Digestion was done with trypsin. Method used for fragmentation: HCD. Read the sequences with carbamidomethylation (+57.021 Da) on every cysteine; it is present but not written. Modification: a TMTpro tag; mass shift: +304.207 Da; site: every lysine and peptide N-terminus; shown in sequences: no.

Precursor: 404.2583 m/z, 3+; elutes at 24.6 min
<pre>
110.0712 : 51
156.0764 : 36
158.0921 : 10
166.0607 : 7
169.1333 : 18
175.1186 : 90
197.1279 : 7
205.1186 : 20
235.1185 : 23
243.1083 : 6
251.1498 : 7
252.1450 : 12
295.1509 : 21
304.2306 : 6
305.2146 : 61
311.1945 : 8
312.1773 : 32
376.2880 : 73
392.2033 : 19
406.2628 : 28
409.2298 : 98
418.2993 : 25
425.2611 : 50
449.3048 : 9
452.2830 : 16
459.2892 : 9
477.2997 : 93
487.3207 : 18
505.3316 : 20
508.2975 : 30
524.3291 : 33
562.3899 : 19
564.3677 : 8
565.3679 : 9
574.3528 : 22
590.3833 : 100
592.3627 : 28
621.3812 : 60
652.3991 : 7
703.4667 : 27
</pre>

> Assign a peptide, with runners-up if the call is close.
TAIIVPHR
ID confidence: confident, 99%

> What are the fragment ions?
[(590.3833, "b3"), (409.2298, "y3"), (477.2997, "b2"), (175.1186, "y1"), (305.2146, "cleaved tag"), (621.3812, "y5"), (110.0712, "imm(H)"), (312.1773, "y2"), (508.2975, "y4"), (406.2628, "b1"), (703.4667, "b4"), (235.1185, "int(PH)"), (295.1509, "y2-NH3"), (205.1186, "y3^2"), (562.3899, "a3"), (392.2033, "y3-NH3"), (169.1333, "int(VP-CO)"), (158.0921, "y1-NH3"), (459.2892, "b2-H2O"), (449.3048, "a2"), (311.1945, "y5^2"), (197.1279, "int(VP)")]

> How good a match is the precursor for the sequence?
The computed m/z is 404.2579; the error is therefore +1.0 ppm.

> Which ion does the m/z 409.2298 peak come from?
The peak at m/z 409.2298 belongs to y3, i.e. the last 3 residues (PHR), charge 1+.